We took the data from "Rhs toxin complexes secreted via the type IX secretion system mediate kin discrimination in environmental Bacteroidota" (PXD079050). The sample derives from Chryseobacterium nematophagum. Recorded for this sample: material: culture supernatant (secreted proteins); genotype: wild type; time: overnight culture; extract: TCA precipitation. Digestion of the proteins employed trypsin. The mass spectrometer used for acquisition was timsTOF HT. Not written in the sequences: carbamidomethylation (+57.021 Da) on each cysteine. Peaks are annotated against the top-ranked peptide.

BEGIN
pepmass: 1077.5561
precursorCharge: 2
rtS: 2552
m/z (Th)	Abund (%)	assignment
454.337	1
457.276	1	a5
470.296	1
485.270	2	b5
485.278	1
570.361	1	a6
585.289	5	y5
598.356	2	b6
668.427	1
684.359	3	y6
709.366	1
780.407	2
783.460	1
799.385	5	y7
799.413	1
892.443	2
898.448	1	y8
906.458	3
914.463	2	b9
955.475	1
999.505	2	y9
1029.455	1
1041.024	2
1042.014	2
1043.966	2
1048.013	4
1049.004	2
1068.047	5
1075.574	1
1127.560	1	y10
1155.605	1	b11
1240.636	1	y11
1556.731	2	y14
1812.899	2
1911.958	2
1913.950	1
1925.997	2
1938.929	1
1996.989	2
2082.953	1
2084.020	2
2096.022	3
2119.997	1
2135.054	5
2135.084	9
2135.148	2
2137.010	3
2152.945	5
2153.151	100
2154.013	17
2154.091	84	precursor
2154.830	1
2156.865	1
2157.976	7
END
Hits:
1. LQSGVINSDLQTVDVSSYTK (prob. 90%)
Modifications: none | Formula: C92H152N24O35 | Theoretical neutral mass: 2153.0852 Da | Matched intensity: 36% | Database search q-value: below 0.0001